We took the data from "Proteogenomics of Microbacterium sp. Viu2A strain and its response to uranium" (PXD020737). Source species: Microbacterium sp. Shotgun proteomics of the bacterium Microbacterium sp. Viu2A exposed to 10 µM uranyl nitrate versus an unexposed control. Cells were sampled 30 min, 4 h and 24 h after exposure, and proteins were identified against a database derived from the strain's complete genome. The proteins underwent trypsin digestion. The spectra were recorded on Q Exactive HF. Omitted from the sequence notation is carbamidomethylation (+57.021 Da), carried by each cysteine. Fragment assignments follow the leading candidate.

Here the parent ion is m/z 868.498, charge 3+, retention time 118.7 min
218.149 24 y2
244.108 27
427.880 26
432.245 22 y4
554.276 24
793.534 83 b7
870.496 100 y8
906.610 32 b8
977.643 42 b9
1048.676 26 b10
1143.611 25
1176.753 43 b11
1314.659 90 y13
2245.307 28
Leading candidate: IRPVLTLLAAQLGDGNTPEVIDVAK
Match probability: 90%
Modified residues: none | Formula: C116H199N31O36 | Calculated monoisotopic mass: 2602.4694 Da | Share of listed intensity explained: 78% | Backbone bonds with an ion: 9 of 24 | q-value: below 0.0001